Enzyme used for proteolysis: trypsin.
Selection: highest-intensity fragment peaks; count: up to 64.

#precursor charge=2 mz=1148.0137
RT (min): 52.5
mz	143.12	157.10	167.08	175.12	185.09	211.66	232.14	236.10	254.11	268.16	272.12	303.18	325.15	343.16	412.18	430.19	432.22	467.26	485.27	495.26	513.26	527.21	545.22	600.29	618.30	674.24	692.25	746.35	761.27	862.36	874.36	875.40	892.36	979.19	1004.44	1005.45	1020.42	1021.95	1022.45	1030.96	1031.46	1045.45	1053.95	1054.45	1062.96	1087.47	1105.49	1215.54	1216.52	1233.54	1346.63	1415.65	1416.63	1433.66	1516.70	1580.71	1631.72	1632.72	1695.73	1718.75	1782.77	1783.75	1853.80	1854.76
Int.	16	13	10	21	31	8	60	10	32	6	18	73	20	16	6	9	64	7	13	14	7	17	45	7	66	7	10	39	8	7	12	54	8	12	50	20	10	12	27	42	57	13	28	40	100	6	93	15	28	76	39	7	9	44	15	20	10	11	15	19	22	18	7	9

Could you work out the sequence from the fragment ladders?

Precursor (2+) at m/z 1148.0137: neutral mass 2294.013 Da.

y-ion series, C-terminus onward, starting at 19.018 (water plus a proton):
y1 175.12: +156.10 = R
y2 232.14: +57.02 = G
y3 303.18: +71.04 = A
y4 432.22: +129.04 = E
y5 618.30: +186.08 = W
y6 746.35: +128.05 = Q
y7 875.40: +129.05 = E
y8 1004.44: +129.04 = E
y9 1105.49: +101.05 = T
y10 1233.54: +128.05 = Q
y11 1346.63: +113.09 = L/I
y12 1433.66: +87.03 = S
y13 1580.71: +147.05 = M(+15.99)
y14 1695.73: +115.02 = D
y15 1782.77: +87.04 = S
y16 1853.80: +71.03 = A
From the end of the y ladder to the whole peptide (MH+): 441.22 = residues not identified by this step

The b ladder begins at 1.007 (a proton) and is read from the N-terminus:
b? 268.16: +267.15 = residues not identified by this step
b? 513.26: +245.10 = a gap that could be M + N
b? 600.29: +87.03 = S
b? 862.36: +262.07 = a gap that could be D + M(+15.99), or M + M

From b 268.16, y 1853.80 and the neutral mass: 174.07 = a gap consistent with S + S

Together the steps give [gap 267.15][gap 174.07]ASDM[+15.9949]SLQTEEQWEAGR, with each open stretch written as its mass. L = Leu or Ile.

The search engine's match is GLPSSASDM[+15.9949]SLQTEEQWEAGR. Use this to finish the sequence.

- GLP: calculated 267.158, observed 267.15
- SS: calculated 174.064, observed 174.07
Total: 2294.012 Da calculated, 2294.013 Da from the precursor.

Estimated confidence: confident
Ions assigned: {"175.12": "y1 +R", "232.14": "y2 +G", "303.18": "y3 +A", "432.22": "y4 +E", "618.30": "y5 +W", "746.35": "y6 +Q", "875.40": "y7 +E", "1004.44": "y8 +E", "1105.49": "y9 +T", "1233.54": "y10 +Q", "1346.63": "y11 +L", "1433.66": "y12 +S", "1580.71": "y13 +M[+15.9949]", "1695.73": "y14 +D", "1782.77": "y15 +S", "1853.80": "y16 +A", "1062.96": "y19 2+ +PSS", "268.16": "b3 +GLP", "513.26": "b6 +SSA", "600.29": "b7 +S", "862.36": "b9 +DM[+15.9949]", "1087.47": "y9-H2O", "1215.54": "y10-H2O", "1216.52": "y10-NH3", "1415.65": "y12-H2O", "1416.63": "y12-NH3", "1516.70": "y13-CH4SO", "1631.72": "y14-CH4SO", "1718.75": "y15-CH4SO", "1030.96": "y19-CH4SO 2+", "1053.95": "y19-H2O 2+", "1054.45": "y19-NH3 2+", "495.26": "b6-H2O", "143.12": "a2", "485.27": "a6", "157.10": "internal PS-CO", "167.08": "internal PS-H2O", "185.09": "internal PS", "254.11": "internal PSS-H2O", "272.12": "internal PSS", "343.16": "internal PSSA", "430.19": "internal PSSAS", "545.22": "internal PSSASD", "1005.45": "y8 iso1", "1031.46": "y19-CH4SO 2+ iso1", "1632.72": "y14-CH4SO iso1", "1783.75": "y15 iso1"}